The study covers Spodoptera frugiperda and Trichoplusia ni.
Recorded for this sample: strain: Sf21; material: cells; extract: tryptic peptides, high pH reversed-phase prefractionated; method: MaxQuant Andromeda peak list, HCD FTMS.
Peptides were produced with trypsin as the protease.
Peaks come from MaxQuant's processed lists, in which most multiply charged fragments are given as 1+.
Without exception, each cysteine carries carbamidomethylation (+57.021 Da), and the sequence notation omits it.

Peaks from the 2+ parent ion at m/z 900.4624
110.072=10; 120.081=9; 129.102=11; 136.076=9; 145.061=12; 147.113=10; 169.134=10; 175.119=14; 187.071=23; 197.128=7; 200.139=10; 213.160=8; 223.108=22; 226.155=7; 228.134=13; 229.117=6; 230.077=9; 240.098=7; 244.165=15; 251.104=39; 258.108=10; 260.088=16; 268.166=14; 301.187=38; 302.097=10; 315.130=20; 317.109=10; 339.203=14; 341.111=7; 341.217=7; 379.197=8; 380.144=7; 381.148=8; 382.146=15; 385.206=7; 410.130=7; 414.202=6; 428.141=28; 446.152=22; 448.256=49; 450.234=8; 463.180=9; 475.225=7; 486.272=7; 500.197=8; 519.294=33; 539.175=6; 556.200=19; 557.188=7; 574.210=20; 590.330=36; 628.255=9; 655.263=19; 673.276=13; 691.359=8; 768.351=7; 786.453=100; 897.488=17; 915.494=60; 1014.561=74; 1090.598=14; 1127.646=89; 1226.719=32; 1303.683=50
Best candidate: SGDGEQVLVEPVAAFGPK, probability 0.99
Modifications: none
Formula: C80H126N20O27
Mass error: +0.1 ppm
Bond coverage: 15 of 17
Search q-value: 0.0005
Protein match: 26S proteasome non-ATPase regulatory subunit 1 (LOC118267453, A0A2H1W0Q6)
Position in protein: 966-983
Protein's organism: Spodoptera frugiperda
Neutral mass: 1798.910 Da
Residues whose order the peaks leave open: S1-G2, P11-V12
Marked peaks: 120.081 F immonium; 129.102 y1-H2O+; 145.061 b2+; 147.113 y1+; 169.134 PV-CO internal; 187.071 GE internal; 197.128 PV internal; 200.139 QV-CO internal; 213.160 VL internal; 226.155 y2-H2O+; 228.134 QV internal; 229.117 VE internal; 230.077 GDG internal; 240.098 EQ-H2O internal; 244.165 y2+; 258.108 EQ internal; 260.088 b3+; 268.166 PVA internal; 301.187 y3+; 302.097 DGE internal; 315.130 GEQ internal; 317.109 b4+; 339.203 PVAA internal; 341.217 QVL internal; 414.202 GEQV internal; 428.141 b5-H2O+; 446.152 b5+; 448.256 y4+; 486.272 PVAAF internal; 519.294 y5+; 556.200 b6-H2O+; 557.188 b6-NH3+; 574.210 b6+; 590.330 y6+; 655.263 b7-H2O+; 673.276 b7+; 768.351 b8-H2O+; 786.453 y8+; 897.488 y9-H2O+; 915.494 y9+; 1014.561 y10+; 1127.646 y11+; 1226.719 y12+